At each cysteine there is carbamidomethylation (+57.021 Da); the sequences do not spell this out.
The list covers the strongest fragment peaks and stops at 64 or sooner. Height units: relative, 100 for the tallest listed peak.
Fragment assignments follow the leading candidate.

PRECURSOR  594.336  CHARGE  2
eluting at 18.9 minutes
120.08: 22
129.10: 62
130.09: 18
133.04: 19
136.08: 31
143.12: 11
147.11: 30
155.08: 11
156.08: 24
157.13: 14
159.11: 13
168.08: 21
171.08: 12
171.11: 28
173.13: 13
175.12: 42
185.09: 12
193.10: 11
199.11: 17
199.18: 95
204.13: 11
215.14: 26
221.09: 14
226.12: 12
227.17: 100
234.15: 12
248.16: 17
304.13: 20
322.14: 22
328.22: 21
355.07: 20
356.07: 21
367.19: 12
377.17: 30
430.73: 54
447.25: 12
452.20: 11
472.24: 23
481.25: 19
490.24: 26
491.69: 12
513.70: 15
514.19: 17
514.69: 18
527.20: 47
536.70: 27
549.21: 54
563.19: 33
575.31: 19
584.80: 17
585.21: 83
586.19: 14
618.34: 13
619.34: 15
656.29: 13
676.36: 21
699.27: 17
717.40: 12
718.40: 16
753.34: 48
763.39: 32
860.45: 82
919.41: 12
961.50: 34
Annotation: 129.10 -> y1-H2O, 130.09 -> y1-NH3, 147.11 -> y1, 199.18 -> a2, 227.17 -> b2, 234.15 -> y2, 328.22 -> b3, 430.73 -> y10^2+, 447.25 -> y5, 472.24 -> y11-H2O^2+, 481.25 -> y11^2+, 575.31 -> y7, 676.36 -> y8, 763.39 -> y9, 860.45 -> y10, 961.50 -> y11
Best match: ILTPSTGAGVGSK, probability 99%
Mods: none; Share of listed intensity explained: 38%; Bond coverage: 8 of 12; From protein: Collagen alpha-3(VI) chain (Col6a3, E9PWQ3); Position in protein: 1216-1228; Observed mass: 1186.657 Da; Specificity: one end was not made by the enzyme; Residues whose order the peaks leave open: G7-A8, G9-G11

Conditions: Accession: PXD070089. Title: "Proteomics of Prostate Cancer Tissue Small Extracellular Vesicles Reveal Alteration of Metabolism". The sample under study is from Mus musculus. sEVs isolated by ultracentrifugation with an iodixanol cushion; urea lysis, reduction and alkylation, acetone precipitation, trypsin digestion, C18 desalting; label-free LC-MS/MS on a Q Exactive HF. Cleaved with trypsin. These are HCD spectra acquired on Q Exactive HF.